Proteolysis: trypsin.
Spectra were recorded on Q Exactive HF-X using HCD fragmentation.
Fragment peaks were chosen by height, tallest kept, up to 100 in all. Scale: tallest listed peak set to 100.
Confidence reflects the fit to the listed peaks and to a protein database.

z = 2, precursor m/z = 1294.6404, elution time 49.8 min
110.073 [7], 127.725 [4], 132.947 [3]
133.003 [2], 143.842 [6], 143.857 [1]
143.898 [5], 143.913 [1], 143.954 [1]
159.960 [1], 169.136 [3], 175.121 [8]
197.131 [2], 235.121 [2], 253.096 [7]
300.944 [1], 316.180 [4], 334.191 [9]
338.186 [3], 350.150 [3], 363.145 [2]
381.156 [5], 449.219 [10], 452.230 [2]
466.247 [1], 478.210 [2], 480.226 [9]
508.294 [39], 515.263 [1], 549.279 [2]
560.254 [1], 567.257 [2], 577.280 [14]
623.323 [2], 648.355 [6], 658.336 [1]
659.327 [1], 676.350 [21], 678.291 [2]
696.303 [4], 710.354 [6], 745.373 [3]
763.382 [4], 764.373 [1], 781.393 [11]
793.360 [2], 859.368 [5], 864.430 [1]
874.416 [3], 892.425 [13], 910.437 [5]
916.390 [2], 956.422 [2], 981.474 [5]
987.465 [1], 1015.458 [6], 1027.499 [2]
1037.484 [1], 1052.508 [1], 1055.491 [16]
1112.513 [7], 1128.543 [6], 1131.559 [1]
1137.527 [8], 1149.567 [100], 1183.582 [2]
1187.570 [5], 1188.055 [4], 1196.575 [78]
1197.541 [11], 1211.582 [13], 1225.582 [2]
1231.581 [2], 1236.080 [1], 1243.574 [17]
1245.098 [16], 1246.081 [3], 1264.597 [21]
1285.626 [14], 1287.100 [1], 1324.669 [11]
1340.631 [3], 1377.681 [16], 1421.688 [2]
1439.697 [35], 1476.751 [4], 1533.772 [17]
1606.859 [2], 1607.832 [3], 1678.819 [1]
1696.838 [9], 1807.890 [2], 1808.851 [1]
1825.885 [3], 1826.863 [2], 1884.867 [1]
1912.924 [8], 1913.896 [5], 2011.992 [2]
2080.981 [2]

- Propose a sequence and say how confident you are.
  VPHDQVSEYGVIDPAAEASDGLYR - very high, 99%

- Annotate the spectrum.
  110.073 (imm H), 169.136 (a2), 175.121 (y1), 197.131 (b2), 235.121 (int. PH), 253.096 (int. HD), 316.180 (b3-18), 334.191 (b3), 338.186 (y2), 350.150 (int. PHD), 381.156 (int. HDQ), 449.219 (b4), 478.210 (int. PHDQ), 480.226 (int. HDQV), 508.294 (y4), 560.254 (b5-17), 577.280 (b5), 623.323 (y5), 648.355 (a6), 658.336 (b6-18), 659.327 (b6-17), 676.350 (b6), 710.354 (y6), 745.373 (b7-18), 763.382 (b7), 764.373 (y7-17), 781.393 (y7), 864.430 (a8), 874.416 (b8-18), 892.425 (b8), 910.437 (y8), 981.474 (y9), 1027.499 (a9), 1037.484 (b9-18), 1052.508 (y10), 1055.491 (b9), 1112.513 (b10), 1131.559 (y11-18), 1149.567 (y11), 1183.582 (a11), 1187.570 (y22-18^2+), 1188.055 (y22-17^2+), 1196.575 (y22^2+), 1211.582 (b11), 1245.098 (y23^2+), 1264.597 (y12), 1285.626 (prec-18^2+), 1324.669 (b12), 1377.681 (y13), 1421.688 (b13-18), 1439.697 (b13), 1476.751 (y14), 1533.772 (y15), 1678.819 (b16), 1696.838 (y16), 1808.851 (y17-17), 1825.885 (y17), 1912.924 (y18), 2011.992 (y19), 2080.981 (b20)

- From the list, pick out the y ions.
  y1, y2, y4, y5, y6, y7, y8, y9, y10, y11, y12, y13, y14, y15, y16, y17, y18, y19, y22 and y23.

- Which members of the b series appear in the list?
  b2, b3, b4, b5, b6, b7, b8, b9, b10, b11, b12, b13, b16 and b20.

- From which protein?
  UTP--glucose-1-phosphate uridylyltransferase (galU, A0AB35FY88, Leuconostoc gelidum), residues 161 to 184 (other genes whose proteins hold it: 1).